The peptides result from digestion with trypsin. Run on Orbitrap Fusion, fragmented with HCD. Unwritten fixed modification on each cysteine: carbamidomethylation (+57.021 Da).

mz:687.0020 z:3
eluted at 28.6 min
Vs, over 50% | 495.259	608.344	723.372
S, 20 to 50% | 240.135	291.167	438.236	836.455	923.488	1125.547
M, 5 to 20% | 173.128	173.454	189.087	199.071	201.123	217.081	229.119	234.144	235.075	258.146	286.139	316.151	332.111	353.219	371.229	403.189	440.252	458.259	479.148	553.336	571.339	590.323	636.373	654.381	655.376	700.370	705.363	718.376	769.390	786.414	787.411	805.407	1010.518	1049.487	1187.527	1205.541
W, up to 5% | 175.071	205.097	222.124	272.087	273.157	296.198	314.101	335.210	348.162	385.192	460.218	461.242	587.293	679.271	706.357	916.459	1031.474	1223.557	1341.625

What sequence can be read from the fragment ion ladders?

Since the precursor at m/z 687.0020 has charge 3+, its neutral mass is 2057.984 Da.

y series | from C-terminus | start H2O + H+ (19.018):
y2 234.144: +215.126 = possibly K + S (order not shown)
y3 291.167: +57.023 = G
y4 438.236: +147.069 = F
y5 495.259: +57.023 = G
y6 608.344: +113.085 = L/I
y7 723.372: +115.028 = D
y8 836.455: +113.083 = L/I
y9 923.488: +87.033 = S
y10 1010.518: +87.030 = S
y11 1125.547: +115.029 = D
y13 1341.625: +216.078 = possibly D + T, or E + S (order not shown)
Subtract the last y ion from the whole peptide (MH+): 717.37 = a gap of unknown composition

b series from the N-terminal end, starting value H+ (1.007):
b2 258.146: +257.139 = possibly E + K, or R + T (order not shown)
b3 371.229: +113.083 = L/I
b4 458.259: +87.030 = S
b5 571.339: +113.080 = L/I
b6 718.376: +147.037 = M(+15.99)
b7 805.407: +87.031 = S
b9 1049.487: +244.080 = possibly D + E, or M(+15.99) + P (order not shown)
b11 1223.557: +174.070 = possibly S + S

The complement of y 1125.547 lies 129.04 from b 805.407: E

Result: [257.139 Da]LSLM[+15.9949]SEDSSLDLGFG[215.126 Da], incomplete where a mass is shown. I and L are not distinguished.

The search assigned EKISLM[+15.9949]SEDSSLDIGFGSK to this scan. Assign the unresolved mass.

Gap 257.139 -> EK (257.138)
Gap 215.126 -> SK (215.127)
The whole peptide comes to 2057.983 Da, against 2057.984 measured.

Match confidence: 99%
Fragment annotation: 234.144 y2, 291.167 y3, 438.236 y4, 495.259 y5, 608.344 y6, 723.372 y7, 836.455 y8, 923.488 y9, 1010.518 y10, 1125.547 y11, 1341.625 y13, 258.146 b2, 371.229 b3, 458.259 b4, 571.339 b5, 718.376 b6, 805.407 b7, 1049.487 b9, 1223.557 b11, 273.157 y3-H2O, 590.323 y6-H2O, 705.363 y7-H2O, 240.135 b2-H2O, 353.219 b3-H2O, 440.252 b4-H2O, 553.336 b5-H2O, 654.381 b6-CH4SO, 700.370 b6-H2O, 787.411 b7-H2O, 916.459 b8-H2O, 1031.474 b9-H2O, 1205.541 b11-H2O, 173.128 int IS-CO, 175.071 int SS, 189.087 int SE-CO, 199.071 int SE-H2O, 201.123 int IS, 205.097 int GF, 217.081 int SE, 229.119 int LD, 235.075 int M[+15.9949]S, 286.139 int DIG, 314.101 int SED-H2O, 316.151 int SLD, 332.111 int SED, 348.162 int SLM[+15.9949], 461.242 int ISLM[+15.9949], 479.148 int M[+15.9949]SED